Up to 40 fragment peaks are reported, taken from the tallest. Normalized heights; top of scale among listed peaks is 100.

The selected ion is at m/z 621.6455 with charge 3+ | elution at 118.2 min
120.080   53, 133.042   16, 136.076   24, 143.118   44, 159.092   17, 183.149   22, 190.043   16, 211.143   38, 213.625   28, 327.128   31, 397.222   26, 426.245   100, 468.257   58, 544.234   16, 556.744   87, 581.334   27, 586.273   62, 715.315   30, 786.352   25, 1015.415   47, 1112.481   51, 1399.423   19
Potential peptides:
#1 GLPLWALPGGDAEC(cam)PGPR, probability 0.90
Mods: carbamidomethylation on C14 | Chemical formula: C83H127N23O24S | Calculated mass: 1861.9145 Da | Error: +0.1 ppm | Share of listed intensity explained: 81% | Backbone bonds with an ion: 6 of 17 | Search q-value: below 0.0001 | From protein: Platelet glycoprotein V (GP5, P40197) | Protein positions: 459-476 | Measured neutral mass: 1861.915 Da | Termini: one end was not made by the enzyme | Order not shown by the fragments: G1-L7, G9-D11, P15-R18
Assigned peaks: 133.042 is immonium C(cam) | 143.118 is a_2 | 159.092 is immonium W | 183.149 is LP-28 internal | 211.143 is LP internal | 213.625 is y_4^2 | 327.128 is PGGD internal | 397.222 is PLW internal | 426.245 is y_4 | 468.257 is PLWA internal | 556.744 is y_11^2 | 586.273 is y_5 | 715.315 is y_6 | 786.352 is y_7 | 1015.415 is y_10 | 1112.481 is y_11

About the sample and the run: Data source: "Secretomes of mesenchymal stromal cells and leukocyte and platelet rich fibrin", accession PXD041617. Sample organism: Homo sapiens. Experimental condition: material: L-PRF conditioned medium; extract: conditioned medium, 3 kDa ultrafiltration. Proteins were cut into peptides with trypsin. Instrument and fragmentation method: LTQ Orbitrap Elite, HCD.